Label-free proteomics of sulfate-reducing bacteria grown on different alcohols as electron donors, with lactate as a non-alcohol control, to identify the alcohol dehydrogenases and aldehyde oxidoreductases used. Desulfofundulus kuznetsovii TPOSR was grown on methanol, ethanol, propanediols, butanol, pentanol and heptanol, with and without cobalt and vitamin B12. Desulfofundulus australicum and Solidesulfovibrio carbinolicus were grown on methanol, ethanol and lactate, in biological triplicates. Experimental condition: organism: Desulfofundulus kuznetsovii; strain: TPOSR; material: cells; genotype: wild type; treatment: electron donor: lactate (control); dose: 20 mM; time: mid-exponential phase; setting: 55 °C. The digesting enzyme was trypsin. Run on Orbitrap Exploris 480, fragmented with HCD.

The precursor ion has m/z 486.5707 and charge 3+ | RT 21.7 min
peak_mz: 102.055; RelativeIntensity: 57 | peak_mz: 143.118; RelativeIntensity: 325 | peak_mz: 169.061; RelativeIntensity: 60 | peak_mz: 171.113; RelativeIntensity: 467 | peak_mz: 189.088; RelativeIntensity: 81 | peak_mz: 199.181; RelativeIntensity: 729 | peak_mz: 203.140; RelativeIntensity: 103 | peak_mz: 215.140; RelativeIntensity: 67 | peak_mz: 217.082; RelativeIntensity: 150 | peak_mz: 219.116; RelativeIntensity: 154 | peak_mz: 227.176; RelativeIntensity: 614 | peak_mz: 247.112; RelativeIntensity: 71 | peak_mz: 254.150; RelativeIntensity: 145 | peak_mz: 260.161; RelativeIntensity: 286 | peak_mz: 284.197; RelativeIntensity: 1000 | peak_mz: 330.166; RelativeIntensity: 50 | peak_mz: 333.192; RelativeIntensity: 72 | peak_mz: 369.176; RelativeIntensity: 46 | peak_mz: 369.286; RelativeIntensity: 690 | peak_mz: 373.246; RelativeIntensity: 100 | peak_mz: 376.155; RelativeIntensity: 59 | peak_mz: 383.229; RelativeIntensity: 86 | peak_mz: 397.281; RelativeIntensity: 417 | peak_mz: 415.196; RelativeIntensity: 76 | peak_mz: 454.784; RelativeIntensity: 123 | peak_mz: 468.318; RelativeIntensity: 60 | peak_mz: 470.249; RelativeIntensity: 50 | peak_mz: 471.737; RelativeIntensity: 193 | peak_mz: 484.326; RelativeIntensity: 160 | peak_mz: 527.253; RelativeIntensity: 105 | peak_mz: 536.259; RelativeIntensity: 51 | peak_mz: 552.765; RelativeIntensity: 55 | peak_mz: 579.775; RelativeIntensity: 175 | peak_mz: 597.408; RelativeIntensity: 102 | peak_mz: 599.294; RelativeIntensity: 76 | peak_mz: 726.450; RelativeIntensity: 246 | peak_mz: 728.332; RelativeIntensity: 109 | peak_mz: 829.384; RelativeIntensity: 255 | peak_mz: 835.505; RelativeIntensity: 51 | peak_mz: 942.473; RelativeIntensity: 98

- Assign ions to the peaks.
    333.19 y2
  470.25 y3
  599.29 y4
  728.33 y5
  829.38 y6
  415.20 y6++
  942.47 y7
  471.74 y7++
  536.26 y8++
  579.78 y9++
  527.25 y8-H2O++
  169.06 b2-H2O
  369.18 b4-H2O
  102.06 a1

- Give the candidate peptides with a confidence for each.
  EGISELTEEHWK
Assignment confidence: 99%

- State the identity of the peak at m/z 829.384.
  The ion y6 gives the peak at m/z 829.384; it corresponds to the last 6 residues (TEEHWK), charge 1+.

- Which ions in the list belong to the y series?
  y2, y3, y4, y5, y6, y7, y8 and y9.

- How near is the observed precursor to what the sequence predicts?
  Referenced to the computed m/z of 486.5684, the error is +4.7 ppm.